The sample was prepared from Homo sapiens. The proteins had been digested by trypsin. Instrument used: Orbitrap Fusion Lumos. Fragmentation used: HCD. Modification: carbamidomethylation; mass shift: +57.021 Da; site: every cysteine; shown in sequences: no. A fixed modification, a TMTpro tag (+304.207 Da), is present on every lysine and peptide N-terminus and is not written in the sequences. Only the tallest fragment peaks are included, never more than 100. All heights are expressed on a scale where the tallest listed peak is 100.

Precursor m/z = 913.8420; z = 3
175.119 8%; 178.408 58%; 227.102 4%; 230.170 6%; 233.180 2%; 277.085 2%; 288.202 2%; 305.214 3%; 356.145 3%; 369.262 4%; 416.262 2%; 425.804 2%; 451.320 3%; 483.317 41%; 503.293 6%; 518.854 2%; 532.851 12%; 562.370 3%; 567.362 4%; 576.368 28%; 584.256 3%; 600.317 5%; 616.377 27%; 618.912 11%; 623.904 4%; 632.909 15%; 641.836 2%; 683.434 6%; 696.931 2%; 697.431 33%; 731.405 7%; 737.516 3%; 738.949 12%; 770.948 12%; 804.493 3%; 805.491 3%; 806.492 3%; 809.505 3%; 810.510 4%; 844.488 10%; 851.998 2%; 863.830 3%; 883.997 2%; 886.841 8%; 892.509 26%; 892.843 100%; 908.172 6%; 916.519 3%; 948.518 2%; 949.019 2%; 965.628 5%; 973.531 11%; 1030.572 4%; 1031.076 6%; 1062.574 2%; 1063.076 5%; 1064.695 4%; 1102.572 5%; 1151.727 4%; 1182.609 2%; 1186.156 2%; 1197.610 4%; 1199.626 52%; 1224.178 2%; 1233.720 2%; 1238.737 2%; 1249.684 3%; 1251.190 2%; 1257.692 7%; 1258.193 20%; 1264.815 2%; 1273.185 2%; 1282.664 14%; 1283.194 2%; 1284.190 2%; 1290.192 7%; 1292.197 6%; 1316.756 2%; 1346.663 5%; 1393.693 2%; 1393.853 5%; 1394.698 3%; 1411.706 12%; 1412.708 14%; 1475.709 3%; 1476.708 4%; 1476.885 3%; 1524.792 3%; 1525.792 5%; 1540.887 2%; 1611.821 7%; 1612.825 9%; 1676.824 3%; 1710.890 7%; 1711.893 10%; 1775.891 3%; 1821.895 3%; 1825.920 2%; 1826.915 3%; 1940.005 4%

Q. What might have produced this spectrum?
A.
- KLDVSIEM(+15.99)PEELDISQLR, probability 99%

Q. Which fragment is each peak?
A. 175.119 y1, 227.102 internal PE, 277.085 internal EM(+15.99), 288.202 y2, 305.214 tag ion, 356.145 internal PEE, 369.262 b1^2+, 416.262 y3, 425.804 b2^2+, 483.317 b3^2+, 503.293 y4, 532.851 b4^2+, 567.362 b5-H2O^2+, 576.368 b5^2+, 584.256 internal PEELD, 600.317 y10^2+, 616.377 y5, 623.904 b6-H2O^2+, 632.909 b6^2+, 697.431 b7^2+, 731.405 y6, 737.516 b1, 770.948 b8^2+, 844.488 y7, 883.997 b10^2+, 892.509 p-CH4SO^3+, 908.172 p-NH3^3+, 948.518 b11^2+, 949.019 b11^2+ isotope, 965.628 b3, 973.531 y8, 1062.574 b13^2+, 1063.076 b13^2+ isotope, 1064.695 b4, 1102.572 y9, 1151.727 b5, 1182.609 y10-NH3, 1199.626 y10, 1264.815 b6, 1282.664 y11-CH4SO, 1283.194 b17^2+, 1346.663 y11, 1393.853 b7, 1411.706 y12-CH4SO, 1412.708 y12-CH4SO isotope, 1475.709 y12, 1476.708 y12 isotope, 1476.885 b8-CH4SO, 1524.792 y13-CH4SO, 1525.792 y13-CH4SO isotope, 1540.887 b8, 1611.821 y14-CH4SO, 1612.825 y14-CH4SO isotope, 1710.890 y15-CH4SO, 1711.893 y15-CH4SO isotope, 1825.920 y16-CH4SO, 1826.915 y16-CH4SO isotope